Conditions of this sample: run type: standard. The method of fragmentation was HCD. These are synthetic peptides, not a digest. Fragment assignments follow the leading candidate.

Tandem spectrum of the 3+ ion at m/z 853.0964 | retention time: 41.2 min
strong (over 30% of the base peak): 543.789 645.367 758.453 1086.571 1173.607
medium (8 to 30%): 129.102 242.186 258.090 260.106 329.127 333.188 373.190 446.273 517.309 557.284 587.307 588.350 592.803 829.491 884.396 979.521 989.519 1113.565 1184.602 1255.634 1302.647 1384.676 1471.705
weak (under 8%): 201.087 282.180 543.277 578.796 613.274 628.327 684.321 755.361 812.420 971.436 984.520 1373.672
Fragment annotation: 333.188: y3 | 446.273: y4 | 517.309: y5 | 588.350: y6 | 645.367: y7 | 758.453: y8 | 829.491: y9 | 989.519: y10 | 1086.571: y11 | 543.789: y11^2+ | 1173.607: y12 | 587.307: y12^2+ | 1302.647: y13 | 1373.672: y14 | 260.106: b2 | 373.190: b3 | 984.520: b9 | 1113.565: b10 | 557.284: b10^2+ | 1184.602: b11 | 592.803: b11^2+ | 1255.634: b12 | 628.327: b12^2+ | 1384.676: b13 | 1471.705: b14 | 578.796: y12-NH3^2+ | 201.087: int EA | 242.186: int LK | 258.090: int PC[+57.0215] | 329.127: int PC[+57.0215]A
Likeliest peptide: VC[+57.0215]LKPGLSEEAAESPC[+57.0215]ALGAALSAR
ID confidence: 99%
Modified residues: carbamidomethylation on C2 and carbamidomethylation on C16 | Precursor error: -0.1 ppm | Share of listed intensity explained: 87% | Backbone bonds with an ion: 16 of 24 | Precursor neutral mass: 2556.267 Da